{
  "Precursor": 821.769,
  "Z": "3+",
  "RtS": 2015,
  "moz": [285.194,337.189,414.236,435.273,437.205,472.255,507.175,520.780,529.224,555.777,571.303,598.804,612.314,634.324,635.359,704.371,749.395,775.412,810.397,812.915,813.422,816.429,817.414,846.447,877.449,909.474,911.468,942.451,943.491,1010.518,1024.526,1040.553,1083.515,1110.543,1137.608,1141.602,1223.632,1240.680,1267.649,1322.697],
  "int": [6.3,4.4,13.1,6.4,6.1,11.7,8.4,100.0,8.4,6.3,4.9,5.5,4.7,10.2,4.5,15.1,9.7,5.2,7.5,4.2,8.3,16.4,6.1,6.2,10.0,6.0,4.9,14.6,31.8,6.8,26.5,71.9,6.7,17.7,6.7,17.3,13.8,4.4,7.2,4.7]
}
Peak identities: 337.189 [int(PPAA)]; 414.236 [b5]; 435.273 [y3]; 472.255 [y9^2]; 520.780 [y10^2]; 529.224 [int(PSSGAE)]; 571.303 [y11^2]; 704.371 [y6]; 775.412 [y7]; 813.422 [b10]; 846.447 [y8]; 942.451 [b11]; 943.491 [y9]; 1040.553 [y10]; 1110.543 [b13]; 1141.602 [y11]; 1223.632 [b14]; 1240.680 [y12]; 1322.697 [b15]
Hits:
- AAGLTPSSGAEPALVTPPAAPGDFLR (0.90)
PTMs: none
Chemical formula: C110H175N29O35
Monoisotopic mass: 2462.2805 Da
Matched intensity: 68%
Bond coverage: 12 of 25
Protein's organism: Myxococcus xanthus

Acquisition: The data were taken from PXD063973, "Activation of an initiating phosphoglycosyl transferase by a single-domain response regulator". Sampled organism(s): Myxococcus xanthus DK 1622. The digesting enzyme was trypsin. MS2 spectra: HCD, acquired on Orbitrap Exploris 480.